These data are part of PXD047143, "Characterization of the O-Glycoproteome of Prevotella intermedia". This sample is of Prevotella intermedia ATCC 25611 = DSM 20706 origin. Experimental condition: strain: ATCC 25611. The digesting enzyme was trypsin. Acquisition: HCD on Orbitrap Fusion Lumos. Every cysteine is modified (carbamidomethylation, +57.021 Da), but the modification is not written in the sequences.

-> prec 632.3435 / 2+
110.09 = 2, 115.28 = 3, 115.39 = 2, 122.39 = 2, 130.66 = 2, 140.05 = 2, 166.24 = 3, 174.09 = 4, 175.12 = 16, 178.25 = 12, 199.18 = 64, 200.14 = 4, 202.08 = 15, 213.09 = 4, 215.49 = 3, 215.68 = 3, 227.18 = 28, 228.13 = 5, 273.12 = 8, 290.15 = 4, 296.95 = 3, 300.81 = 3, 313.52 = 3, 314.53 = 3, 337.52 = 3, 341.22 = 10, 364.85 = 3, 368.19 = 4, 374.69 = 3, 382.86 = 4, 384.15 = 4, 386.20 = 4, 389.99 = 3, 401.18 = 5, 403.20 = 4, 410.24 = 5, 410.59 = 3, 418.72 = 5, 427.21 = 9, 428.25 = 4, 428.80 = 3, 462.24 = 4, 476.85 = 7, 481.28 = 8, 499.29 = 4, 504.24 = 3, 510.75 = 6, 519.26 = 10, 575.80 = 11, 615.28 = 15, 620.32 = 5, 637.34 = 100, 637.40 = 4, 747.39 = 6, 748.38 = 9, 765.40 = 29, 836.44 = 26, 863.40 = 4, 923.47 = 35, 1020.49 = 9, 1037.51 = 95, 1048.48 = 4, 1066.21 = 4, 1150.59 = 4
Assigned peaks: 637.34 (y(5)) | 1037.51 (y(9)) | 199.18 (a(2)) | 923.47 (y(8)) | 765.40 (y(6)) | 227.18 (b(2)) | 836.44 (y(7)) | 175.12 (y(1)) | 202.08 (int. NS) | 575.80 (y(10)²⁺) | 341.22 (b(3)) | 519.26 (y(9)²⁺) | 1020.49 (y(9)-NH3) | 748.38 (y(6)-NH3) | 427.21 (y(3)) | 273.12 (y(2)-NH3) | 481.28 (b(5)-H2O) | 747.39 (y(6)-H2O) | 510.75 (y(9)-NH3²⁺) | 418.72 (y(7)²⁺) | 620.32 (y(5)-NH3) | 410.24 (b(4)-H2O) | 401.18 (int. NSAQ) | 228.13 (int. IN) | 290.15 (y(2)) | 428.25 (b(4)) | 462.24 (y(8)²⁺) | 386.20 (int. INSA) | 174.09 (int. NS-CO) | 200.14 (int. IN-CO) | 499.29 (b(5)) | 1150.59 (y(10)) | 374.69 (y(6)-NH3²⁺)
Peptide call: LINSAQPLHDR (confidence 0.99)
Modifications: none; Molecular formula: C54H90N18O17; Precursor error: -0.5 ppm; Explained intensity: 82%; Backbone bonds with an ion: 9 of 10; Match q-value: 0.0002; Neutral mass: 1262.672 Da; Stretches of unproven order: P7-L8